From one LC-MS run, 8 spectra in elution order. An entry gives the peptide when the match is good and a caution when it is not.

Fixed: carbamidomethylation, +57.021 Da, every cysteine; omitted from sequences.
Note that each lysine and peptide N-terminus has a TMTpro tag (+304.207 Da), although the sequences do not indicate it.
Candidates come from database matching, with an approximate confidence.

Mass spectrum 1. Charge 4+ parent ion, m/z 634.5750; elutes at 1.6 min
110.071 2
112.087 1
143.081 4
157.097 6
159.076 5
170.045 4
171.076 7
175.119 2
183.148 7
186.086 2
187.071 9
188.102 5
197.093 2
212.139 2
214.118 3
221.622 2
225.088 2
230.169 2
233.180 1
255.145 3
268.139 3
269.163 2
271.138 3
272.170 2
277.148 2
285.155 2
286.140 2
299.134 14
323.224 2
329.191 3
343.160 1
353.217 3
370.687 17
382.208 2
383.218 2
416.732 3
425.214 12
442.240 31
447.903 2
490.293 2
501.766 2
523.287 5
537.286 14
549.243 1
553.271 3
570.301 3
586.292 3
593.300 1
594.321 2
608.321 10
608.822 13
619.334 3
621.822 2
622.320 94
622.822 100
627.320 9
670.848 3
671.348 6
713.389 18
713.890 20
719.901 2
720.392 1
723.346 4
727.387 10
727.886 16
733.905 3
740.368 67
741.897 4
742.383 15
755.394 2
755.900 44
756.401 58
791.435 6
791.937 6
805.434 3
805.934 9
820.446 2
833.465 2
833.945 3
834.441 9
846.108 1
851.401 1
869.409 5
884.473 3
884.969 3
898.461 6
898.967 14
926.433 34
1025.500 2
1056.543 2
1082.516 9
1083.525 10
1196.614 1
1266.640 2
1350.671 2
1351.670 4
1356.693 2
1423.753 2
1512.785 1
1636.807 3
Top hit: GQEGRP(+15.99)GAP(+15.99)GPIGVGEP(+15.99)GQP(+15.99)GPR 70%; another sequence or form 30%
Explained peaks: Imm-R-NH3 at 112.087, int. P(+15.99)G-CO at 143.081, int. GV at 157.097, int. EG-CO at 159.076, int. P(+15.99)G at 171.076, y1 at 175.119, int. GQ at 186.086, int. EG at 187.071, int. GVG at 214.118, y4(2+) at 221.622, y2-NH3 at 255.145, y2 at 272.170, int. VGE at 286.140, int. P(+15.99)GQ at 299.134, y3 at 329.191, int. GVGE at 343.160, y7(2+) at 370.687, b5(2+) at 416.732, y4-NH3 at 425.214, y4 at 442.240, b2 at 490.293, b7(2+) at 501.766, b8(2+) at 537.286, y5-NH3 at 553.271, y5 at 570.301, b3 at 619.334, b10(2+) at 622.320, b10(2+)+i at 622.822, y6 at 627.320, b11(2+) at 670.848, y7-NH3 at 723.346, b12(2+) at 727.387, b12(2+)+i at 727.886, y7 at 740.368, b13(2+) at 755.900, b13(2+)+i at 756.401, b14(2+) at 805.434, b15(2+) at 833.945, y8-H2O at 851.401, y8 at 869.409, b16(2+) at 898.461, y9 at 926.433, y10 at 1025.500, b8-NH3 at 1056.543, y11 at 1082.516, y11+i at 1083.525

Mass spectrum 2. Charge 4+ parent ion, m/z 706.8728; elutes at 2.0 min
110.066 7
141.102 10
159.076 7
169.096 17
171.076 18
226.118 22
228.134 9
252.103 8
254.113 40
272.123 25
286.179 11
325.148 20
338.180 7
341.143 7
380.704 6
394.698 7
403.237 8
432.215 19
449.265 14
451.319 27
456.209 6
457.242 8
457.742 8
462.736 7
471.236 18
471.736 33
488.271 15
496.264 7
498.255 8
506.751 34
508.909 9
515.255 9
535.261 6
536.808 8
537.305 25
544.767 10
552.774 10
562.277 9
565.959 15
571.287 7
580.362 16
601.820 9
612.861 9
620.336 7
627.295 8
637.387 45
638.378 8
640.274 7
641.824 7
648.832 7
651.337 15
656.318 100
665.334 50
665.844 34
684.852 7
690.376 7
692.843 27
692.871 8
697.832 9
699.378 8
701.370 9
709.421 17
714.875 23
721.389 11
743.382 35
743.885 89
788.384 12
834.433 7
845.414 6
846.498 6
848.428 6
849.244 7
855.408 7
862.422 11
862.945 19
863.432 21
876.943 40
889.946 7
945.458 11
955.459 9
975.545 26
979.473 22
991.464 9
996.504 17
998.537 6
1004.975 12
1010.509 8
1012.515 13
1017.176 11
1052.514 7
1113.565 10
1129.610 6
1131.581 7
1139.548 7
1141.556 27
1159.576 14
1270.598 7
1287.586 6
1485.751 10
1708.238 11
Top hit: GETGPAGRP(+15.99)GEVGPP(+15.99)GPP(+15.99)GPAGEK 35%; another sequence or form 65%
Explained peaks: int. GPA at 226.118, int. GPP(+15.99)G at 325.148, y5(2+) at 403.237, y1 at 451.319, int. P(+15.99)GEVG at 456.209, y7(2+) at 488.271, y8(2+) at 536.808, y2 at 580.362, y3 at 637.387, b11(2+) at 665.334, b12(2+) at 714.875, b13(2+) at 743.382, b15(2+) at 848.428, b16(2+) at 876.943, y7 at 975.545, b19(2+) at 1010.509, y9 at 1129.610, b13 at 1485.751

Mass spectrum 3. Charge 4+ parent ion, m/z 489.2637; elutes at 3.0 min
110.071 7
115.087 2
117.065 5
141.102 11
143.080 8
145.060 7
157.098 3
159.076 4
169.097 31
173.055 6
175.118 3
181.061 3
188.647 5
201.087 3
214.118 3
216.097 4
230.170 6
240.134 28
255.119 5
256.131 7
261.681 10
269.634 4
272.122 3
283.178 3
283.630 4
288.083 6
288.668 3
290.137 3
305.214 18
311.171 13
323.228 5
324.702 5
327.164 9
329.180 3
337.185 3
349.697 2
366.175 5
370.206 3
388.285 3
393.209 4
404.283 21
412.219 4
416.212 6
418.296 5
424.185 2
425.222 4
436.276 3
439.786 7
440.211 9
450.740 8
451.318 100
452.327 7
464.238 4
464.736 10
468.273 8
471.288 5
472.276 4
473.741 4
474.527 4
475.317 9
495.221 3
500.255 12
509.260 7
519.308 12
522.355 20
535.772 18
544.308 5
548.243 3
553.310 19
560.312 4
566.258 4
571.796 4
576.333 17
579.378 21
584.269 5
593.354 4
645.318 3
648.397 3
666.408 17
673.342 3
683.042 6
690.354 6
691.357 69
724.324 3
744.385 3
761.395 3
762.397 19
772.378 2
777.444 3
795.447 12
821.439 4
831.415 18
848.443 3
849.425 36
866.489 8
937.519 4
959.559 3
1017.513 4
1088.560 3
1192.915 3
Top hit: VN(+0.98)GDASPAAAESGAK 99%
Molecular formula: C70[13C]14H138N18[15N]4O30; Monoisotopic mass: 1953.0300 Da; Explained intensity: 69%; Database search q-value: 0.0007; Protein: Myristoylated alanine-rich C-kinase substrate (MARCKS, P29966); Species: Homo sapiens
Explained peaks: int. AA-CO at 115.087, int. SG-CO at 117.065, int. PA-CO at 141.102, int. AA at 143.080, int. SG at 145.060, int. AS at 159.076, int. PA at 169.097, int. N(+0.98)G at 173.055, int. AE at 201.087, int. AAA at 214.118, int. SGA at 216.097, int. PAA at 240.134, y2(2+) at 261.681, int. AAE at 272.122, int. N(+0.98)GD at 288.083, intact tag at 305.214, int. PAAA at 311.171, y4-H2O(2+) at 324.702, int. ASPA at 327.164, b1 at 404.283, int. PAAAE at 440.211, y1 at 451.318, b2 at 519.308, y2 at 522.355, y9-H2O(2+) at 544.308, y9(2+) at 553.310, b3 at 576.333, y3 at 579.378, y4-H2O at 648.397, y4 at 666.408, b4-H2O at 673.342, b4 at 691.357, b5-H2O at 744.385, b5 at 762.397, y5-H2O at 777.444, y5 at 795.447, b6-H2O at 831.415, b6 at 849.425, y6 at 866.489, y7 at 937.519, b8 at 1017.513, b9 at 1088.560

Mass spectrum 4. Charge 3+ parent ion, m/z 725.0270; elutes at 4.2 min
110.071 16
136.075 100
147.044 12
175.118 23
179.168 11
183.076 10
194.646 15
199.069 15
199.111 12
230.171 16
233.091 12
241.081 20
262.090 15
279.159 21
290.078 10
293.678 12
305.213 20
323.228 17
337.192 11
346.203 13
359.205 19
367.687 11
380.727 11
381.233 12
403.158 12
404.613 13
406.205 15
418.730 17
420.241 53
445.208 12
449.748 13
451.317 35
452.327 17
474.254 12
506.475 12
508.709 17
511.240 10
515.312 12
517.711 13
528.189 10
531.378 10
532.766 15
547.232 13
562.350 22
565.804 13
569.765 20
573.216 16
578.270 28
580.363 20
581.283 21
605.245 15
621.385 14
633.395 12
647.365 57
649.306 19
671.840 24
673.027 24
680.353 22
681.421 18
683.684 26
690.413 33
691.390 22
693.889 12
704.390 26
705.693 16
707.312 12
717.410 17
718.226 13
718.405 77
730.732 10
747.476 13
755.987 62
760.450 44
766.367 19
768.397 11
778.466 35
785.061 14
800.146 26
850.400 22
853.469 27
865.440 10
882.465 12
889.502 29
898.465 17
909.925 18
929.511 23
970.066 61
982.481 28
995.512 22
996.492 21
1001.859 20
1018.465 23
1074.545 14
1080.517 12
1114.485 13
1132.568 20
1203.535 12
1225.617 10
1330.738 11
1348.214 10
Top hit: no peptide assigned

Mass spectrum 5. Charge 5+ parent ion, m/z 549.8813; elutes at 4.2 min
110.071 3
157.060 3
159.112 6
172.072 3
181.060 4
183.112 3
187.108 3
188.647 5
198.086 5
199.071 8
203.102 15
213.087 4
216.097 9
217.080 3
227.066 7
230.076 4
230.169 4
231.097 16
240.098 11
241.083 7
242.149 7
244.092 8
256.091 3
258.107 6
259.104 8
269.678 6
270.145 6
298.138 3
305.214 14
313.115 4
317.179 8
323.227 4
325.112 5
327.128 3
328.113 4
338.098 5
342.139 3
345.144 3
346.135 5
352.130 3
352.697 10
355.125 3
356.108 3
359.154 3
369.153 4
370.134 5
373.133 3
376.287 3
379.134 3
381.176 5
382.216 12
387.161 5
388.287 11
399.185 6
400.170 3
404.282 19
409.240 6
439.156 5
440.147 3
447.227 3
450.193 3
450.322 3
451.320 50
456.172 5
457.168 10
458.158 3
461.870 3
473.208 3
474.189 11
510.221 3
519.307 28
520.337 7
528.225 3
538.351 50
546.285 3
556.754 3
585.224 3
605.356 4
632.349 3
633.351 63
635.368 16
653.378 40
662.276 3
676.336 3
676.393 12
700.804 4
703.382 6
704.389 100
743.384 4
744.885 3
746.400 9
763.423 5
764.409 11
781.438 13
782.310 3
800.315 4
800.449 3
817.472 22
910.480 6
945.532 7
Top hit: VDNALQSGNSQESVTEQDSK with an M+1 precursor 98%
Molecular formula: C100[13C]14H188N28[15N]4O45; Monoisotopic mass: 2743.3757 Da; Explained intensity: 72%; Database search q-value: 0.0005
Explained peaks: int. SV-CO at 159.112, int. GN at 172.072, int. SV at 187.108, int. QS-H2O at 198.086, int. ES-H2O at 199.071, int. TE-CO at 203.102, int. TE-H2O at 213.087, int. QS at 216.097, int. ES at 217.080, int. DN at 230.076, int. TE at 231.097, int. QE-H2O at 240.098, int. LQ at 242.149, int. QD at 244.092, int. QE at 258.107, int. SGN at 259.104, y2(2+) at 269.678, intact tag at 305.214, int. SGNS at 346.135, int. EQD-H2O at 355.125, int. TEQ at 359.154, int. EQD at 373.133, a1 at 376.287, y4-H2O(2+) at 382.216, int. QSGN at 387.161, b1 at 404.282, y5-NH3(2+) at 447.227, y1 at 451.320, b2 at 519.307, y2-H2O at 520.337, y2 at 538.351, a3 at 605.356, b3 at 633.351, y3-H2O at 635.368, y3 at 653.378, a4 at 676.393, b4 at 704.389, y4-H2O at 763.423, y4-NH3 at 764.409, y4 at 781.438, b5-NH3 at 800.449, b5 at 817.472, y5 at 910.480, b6 at 945.532

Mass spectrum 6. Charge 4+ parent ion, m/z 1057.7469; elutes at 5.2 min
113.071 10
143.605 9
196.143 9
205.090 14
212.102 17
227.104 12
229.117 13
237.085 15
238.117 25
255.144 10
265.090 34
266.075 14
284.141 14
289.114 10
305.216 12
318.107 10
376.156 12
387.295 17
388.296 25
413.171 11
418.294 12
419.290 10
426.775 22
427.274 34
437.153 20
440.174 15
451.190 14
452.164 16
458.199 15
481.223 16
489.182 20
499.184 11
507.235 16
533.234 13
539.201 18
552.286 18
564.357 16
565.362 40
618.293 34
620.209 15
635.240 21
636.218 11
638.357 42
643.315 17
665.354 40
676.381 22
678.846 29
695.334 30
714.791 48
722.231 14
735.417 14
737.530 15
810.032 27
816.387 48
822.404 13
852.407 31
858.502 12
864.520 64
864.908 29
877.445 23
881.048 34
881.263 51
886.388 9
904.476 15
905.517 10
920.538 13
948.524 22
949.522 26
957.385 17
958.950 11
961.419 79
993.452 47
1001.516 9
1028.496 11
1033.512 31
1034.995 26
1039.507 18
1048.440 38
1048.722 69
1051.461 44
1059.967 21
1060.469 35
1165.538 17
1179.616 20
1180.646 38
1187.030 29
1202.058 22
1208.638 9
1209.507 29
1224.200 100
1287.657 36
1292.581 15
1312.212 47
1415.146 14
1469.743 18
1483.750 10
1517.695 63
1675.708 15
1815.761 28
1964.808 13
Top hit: KDDGDSMCGGPGMSDPRAGGDATDSSQTALDNK with an M+2 precursor 85%; another sequence or form 15%
Molecular formula: C151[13C]21H280N44[15N]6O66S3; Monoisotopic mass: 4224.9780 Da; Explained intensity: 25%; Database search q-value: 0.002; Protein: CLIP-associating protein 2 (CLASP2, O75122); Species: Homo sapiens
Explained peaks: int. GGP at 212.102, intact tag at 305.216, b2(2+) at 426.775, b2(2+)+i at 427.274, y2 at 565.362, b10(2+) at 816.387, y5 at 864.520, b11(2+) at 864.908, y6-NH3 at 948.524, y6-NH3+i at 949.522, b13(2+) at 958.950, b14-H2O(2+) at 993.452, b15-NH3(2+) at 1051.461, b15(2+) at 1059.967, b15(2+)+i at 1060.469, y8 at 1180.646, b6-H2O at 1208.638, y11 at 1483.750, b8 at 1517.695

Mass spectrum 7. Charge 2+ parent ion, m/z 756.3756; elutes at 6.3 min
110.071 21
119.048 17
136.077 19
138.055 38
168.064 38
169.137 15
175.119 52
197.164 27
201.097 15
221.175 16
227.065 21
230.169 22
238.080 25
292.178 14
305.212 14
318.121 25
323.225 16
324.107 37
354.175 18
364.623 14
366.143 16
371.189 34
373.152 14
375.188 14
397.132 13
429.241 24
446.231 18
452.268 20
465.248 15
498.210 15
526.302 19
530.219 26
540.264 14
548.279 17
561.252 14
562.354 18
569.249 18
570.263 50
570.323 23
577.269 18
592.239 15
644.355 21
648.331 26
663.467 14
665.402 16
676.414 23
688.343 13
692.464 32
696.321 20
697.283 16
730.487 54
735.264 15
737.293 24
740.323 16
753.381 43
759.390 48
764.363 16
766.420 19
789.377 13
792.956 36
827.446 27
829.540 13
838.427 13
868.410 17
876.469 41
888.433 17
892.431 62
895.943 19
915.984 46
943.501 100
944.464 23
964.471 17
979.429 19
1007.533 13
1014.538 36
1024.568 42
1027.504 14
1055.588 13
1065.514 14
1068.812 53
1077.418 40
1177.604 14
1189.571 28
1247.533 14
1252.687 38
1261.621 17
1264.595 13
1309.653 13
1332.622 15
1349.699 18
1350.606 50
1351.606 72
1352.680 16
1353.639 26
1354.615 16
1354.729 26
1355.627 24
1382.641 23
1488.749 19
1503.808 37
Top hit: LDE(-18.01)DLAAYCR 75%; LD(-18.01)EDLAAYCR 15%
The peaks do not settle the modification site.
Protein: 2',3'-cyclic-nucleotide 3'-phosphodiesterase (CNP, P09543); Species: Homo sapiens
Explained peaks, assuming the first: Imm-Y at 136.077, y1 at 175.119, intact tag at 305.212, y2-NH3 at 318.121, y3 at 498.210, y4 at 569.249, b3 at 644.355, y6 at 753.381, b4 at 759.390, y7 at 868.410, b6 at 943.501, y8 at 979.429, b7 at 1014.538, y9-NH3 at 1077.418, b8 at 1177.604

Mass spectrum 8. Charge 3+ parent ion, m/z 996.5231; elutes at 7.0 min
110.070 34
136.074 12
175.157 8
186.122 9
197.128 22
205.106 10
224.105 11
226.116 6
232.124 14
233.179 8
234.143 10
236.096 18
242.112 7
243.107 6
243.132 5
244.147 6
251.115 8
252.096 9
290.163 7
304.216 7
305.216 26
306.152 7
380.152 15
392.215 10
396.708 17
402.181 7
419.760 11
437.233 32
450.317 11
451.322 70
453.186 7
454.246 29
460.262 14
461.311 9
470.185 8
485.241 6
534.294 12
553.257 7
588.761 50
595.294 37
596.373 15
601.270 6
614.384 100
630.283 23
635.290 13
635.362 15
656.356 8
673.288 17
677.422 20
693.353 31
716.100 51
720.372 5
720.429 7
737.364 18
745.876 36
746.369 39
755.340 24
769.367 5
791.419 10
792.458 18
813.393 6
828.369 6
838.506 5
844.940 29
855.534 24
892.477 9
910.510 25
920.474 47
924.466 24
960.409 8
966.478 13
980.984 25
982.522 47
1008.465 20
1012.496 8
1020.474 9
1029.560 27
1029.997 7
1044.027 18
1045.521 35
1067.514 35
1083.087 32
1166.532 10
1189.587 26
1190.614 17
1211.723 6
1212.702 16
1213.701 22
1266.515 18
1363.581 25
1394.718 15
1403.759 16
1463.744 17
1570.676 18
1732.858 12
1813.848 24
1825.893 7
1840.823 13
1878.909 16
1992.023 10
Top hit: RESDGAPGDLTSLEN(+0.98)ERQIYK 50%; RESDGAPGDLTSLENERQIYK with an M+1 precursor 15%; RESDGAPGDLTSLENERQ(+0.98)IYK 10%; another sequence or form 25%
A deamidated peptide is hard to tell from a heavier isotope of the unmodified one.
Explained peaks, assuming the first: Imm-Y at 136.074, intact tag at 305.216, b4(2+) at 396.708, y4-NH3(2+) at 419.760, y1 at 451.322, b1 at 461.311, b9(2+) at 595.294, y2-H2O at 596.373, y2 at 614.384, b11-H2O(2+) at 693.353, b12-NH3(2+) at 737.364, b12(2+) at 745.876, y4-NH3 at 838.506, y4 at 855.534, a6 at 892.477, b6 at 920.474, b15(2+) at 924.466, b9 at 1189.587, y19-H2O(2+) at 1190.614, b14 at 1732.858

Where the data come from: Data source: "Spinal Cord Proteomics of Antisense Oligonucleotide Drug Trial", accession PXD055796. Material from Homo sapiens was analysed. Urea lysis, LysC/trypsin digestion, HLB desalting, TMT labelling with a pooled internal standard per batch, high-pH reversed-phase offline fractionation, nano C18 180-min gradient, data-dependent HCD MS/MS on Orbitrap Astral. The sample: run type: fraction series; material: spinal cord tissue; extract: high-pH reversed-phase peptide fraction; fraction: 49. Proteins were subjected to digestion with trypsin. MS/MS on Orbitrap Astral, fragmentation by HCD.